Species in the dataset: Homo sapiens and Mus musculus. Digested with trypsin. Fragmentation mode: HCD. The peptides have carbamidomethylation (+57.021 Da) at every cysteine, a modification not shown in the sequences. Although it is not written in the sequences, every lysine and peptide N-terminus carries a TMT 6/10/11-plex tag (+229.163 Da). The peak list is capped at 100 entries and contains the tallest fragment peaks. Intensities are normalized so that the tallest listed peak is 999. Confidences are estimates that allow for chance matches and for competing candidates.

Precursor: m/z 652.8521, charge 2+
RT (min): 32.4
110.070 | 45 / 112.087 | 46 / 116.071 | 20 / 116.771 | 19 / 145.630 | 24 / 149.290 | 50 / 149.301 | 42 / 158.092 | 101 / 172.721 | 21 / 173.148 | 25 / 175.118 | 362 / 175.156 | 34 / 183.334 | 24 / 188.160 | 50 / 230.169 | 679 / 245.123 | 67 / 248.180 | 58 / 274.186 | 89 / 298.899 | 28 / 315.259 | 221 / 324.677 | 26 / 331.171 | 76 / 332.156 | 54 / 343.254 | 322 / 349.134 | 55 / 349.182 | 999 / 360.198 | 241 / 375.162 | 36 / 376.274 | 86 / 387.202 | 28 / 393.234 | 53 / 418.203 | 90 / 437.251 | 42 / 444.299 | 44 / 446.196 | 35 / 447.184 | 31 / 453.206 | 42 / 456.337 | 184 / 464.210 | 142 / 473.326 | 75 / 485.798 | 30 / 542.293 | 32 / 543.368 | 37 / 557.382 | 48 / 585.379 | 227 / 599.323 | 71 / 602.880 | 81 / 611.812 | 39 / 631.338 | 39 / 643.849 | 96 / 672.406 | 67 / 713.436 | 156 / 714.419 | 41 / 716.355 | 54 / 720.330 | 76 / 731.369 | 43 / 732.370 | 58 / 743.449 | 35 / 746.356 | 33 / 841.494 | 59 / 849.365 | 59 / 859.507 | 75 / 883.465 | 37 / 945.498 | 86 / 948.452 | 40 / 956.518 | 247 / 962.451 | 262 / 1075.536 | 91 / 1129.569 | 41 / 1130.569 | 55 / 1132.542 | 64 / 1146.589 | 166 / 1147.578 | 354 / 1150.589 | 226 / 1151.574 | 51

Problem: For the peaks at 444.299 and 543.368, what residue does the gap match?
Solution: The spacing comes out at 99.069. That corresponds to valine (V), residue mass 99.068.

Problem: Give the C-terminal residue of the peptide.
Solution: That is arginine (R).

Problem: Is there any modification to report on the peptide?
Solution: None to report.

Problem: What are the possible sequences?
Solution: {"LTVEASDQGR": "95%"}

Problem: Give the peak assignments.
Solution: 175.12 is y1+, 360.20 is y3+, 962.45 is y9+, 343.25 is b1+, 444.30 is b2+, 543.37 is b3+, 672.41 is b4+, 743.45 is b5+, 945.50 is b7+, 1130.57 is b9+, 158.09 is y1-NH3+, 315.26 is a1+, 643.85 is precursor-H2O++, 112.09 is immonium R-NH3, 230.17 is whole tag

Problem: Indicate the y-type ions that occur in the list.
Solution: y1, y3 and y9.

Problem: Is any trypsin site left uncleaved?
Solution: There are none.

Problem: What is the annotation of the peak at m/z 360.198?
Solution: m/z 360.198 corresponds to y3+, i.e. the last 3 residues (QGR), charge 1+.